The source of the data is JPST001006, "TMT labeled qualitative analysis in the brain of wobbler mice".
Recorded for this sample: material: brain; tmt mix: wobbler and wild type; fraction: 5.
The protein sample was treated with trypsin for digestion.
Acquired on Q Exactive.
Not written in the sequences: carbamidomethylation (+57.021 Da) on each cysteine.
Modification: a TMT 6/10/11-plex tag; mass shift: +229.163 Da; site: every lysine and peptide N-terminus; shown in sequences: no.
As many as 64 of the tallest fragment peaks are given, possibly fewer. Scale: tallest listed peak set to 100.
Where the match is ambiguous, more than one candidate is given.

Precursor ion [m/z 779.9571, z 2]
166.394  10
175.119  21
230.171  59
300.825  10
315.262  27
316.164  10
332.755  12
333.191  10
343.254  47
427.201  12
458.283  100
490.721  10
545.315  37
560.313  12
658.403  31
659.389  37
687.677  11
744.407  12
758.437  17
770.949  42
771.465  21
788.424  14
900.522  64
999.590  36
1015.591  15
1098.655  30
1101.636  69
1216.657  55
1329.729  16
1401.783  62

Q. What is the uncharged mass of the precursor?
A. 1557.900 Da, where the mass equals 2 times (m/z − 1.00728).

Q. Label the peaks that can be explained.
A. y1 (175.12), intact tag (230.17), a1 (315.26), y3-17 (316.16), y3 (333.19), b1 (343.25), b2 (458.28), b3 (545.32), y5 (560.31), b4 (658.40), y6 (659.39), precursor-18^2+ (770.95), y7 (788.42), b6 (900.52), b7 (999.59), b8 (1098.66), y10 (1101.64), y11 (1216.66)

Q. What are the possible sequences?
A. IDSILEVVQTGR
Match probability: 99%
Could also be: none in contention

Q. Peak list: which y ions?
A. y1, y3, y5, y6, y7, y10 and y11.

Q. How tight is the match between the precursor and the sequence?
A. Expected m/z 779.9537; deviation +4.3 ppm.